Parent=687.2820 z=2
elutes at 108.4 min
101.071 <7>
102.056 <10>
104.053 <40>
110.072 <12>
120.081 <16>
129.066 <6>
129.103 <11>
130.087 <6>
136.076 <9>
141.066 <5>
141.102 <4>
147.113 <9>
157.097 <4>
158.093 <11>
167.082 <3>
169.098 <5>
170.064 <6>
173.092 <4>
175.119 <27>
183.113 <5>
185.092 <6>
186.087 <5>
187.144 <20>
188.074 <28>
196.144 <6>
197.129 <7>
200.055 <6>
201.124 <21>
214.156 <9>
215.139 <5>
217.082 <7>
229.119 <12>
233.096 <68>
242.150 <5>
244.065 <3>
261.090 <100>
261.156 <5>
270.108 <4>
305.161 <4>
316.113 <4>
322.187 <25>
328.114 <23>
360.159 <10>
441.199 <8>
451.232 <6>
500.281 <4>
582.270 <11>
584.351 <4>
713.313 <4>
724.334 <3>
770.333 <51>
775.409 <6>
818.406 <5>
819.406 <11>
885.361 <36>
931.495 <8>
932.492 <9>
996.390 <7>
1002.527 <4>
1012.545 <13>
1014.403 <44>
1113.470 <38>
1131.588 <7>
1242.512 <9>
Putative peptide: MEVEDGMMEFR
Posterior probability: 99%
Alternatives: n/a
Elemental formula: C56H88N14O20S3 | Monoisotopic mass: 1372.5461 Da | Mass error: +2.4 ppm | Explained intensity: 63% | Observed mass: 1372.549 Da | Residues whose order the peaks leave open: none
Annotated peaks: 102.056 imm E | 104.053 imm M | 120.081 imm F | 158.093 y1-NH3+ | 175.119 y1+ | 201.124 EV-CO internal | 229.119 EV internal | 233.096 a2+ | 261.090 b2+ | 305.161 y2-NH3+ | 322.187 y2+ | 360.159 b3+ | 451.232 y3+ | 582.270 y4+ | 713.313 y5+ | 770.333 y6+ | 885.361 y7+ | 996.390 y8-H2O+ | 1014.403 y8+ | 1113.470 y9+ | 1242.512 y10+

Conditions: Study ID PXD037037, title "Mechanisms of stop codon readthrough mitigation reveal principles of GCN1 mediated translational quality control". Species listed for the study: Caenorhabditis elegans and Homo sapiens. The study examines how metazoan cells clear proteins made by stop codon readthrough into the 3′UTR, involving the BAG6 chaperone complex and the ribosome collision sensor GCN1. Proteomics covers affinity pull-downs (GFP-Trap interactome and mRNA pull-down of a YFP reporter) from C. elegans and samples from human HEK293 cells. Protein cleavage by trypsin. Spectra from Q Exactive HF, fragmentation method HCD.